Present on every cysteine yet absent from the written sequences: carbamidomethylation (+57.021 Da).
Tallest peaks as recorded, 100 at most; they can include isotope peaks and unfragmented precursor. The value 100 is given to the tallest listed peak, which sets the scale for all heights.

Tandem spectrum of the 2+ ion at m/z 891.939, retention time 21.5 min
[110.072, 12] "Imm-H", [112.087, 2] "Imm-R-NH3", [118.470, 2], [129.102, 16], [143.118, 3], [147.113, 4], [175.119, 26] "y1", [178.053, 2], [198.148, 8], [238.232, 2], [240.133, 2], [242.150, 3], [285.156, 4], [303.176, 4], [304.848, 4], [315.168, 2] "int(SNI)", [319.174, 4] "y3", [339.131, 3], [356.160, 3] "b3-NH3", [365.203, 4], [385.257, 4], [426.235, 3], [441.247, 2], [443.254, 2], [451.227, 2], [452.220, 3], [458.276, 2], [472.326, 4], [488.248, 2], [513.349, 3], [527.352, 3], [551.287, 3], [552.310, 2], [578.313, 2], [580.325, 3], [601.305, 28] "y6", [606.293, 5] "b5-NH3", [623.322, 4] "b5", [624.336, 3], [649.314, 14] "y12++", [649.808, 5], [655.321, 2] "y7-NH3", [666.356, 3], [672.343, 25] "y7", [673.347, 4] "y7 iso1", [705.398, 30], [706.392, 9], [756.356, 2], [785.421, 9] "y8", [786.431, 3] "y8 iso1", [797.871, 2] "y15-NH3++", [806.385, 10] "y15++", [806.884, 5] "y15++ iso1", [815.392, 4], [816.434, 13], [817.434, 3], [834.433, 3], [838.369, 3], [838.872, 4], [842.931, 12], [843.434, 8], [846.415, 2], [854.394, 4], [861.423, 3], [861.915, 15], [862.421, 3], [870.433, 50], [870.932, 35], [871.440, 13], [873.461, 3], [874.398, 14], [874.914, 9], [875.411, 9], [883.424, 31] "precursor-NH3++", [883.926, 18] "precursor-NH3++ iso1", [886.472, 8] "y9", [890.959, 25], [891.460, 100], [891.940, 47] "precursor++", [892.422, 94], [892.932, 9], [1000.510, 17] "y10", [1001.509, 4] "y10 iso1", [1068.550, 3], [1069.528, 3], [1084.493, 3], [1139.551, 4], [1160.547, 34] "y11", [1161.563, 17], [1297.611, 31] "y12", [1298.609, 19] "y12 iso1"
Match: [Carbamyl]-KSNIHCNTIAPNAGSR (secure, 99%)
Protein: Peroxisomal multifunctional enzyme type 2 (HSD17B4, P51659) | Location: 184-199 | Taxon: Homo sapiens | Observed mass: 1781.863 Da | Order not fixed by the main ion series: S2-I4, P11-A13, G14-S15

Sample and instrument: Taxon: Homo sapiens. Experimental condition: material: liver tissue; method: LC-MS/MS, Q Exactive HF. For digestion, trypsin was used. The technique used to fragment the peptides was HCD.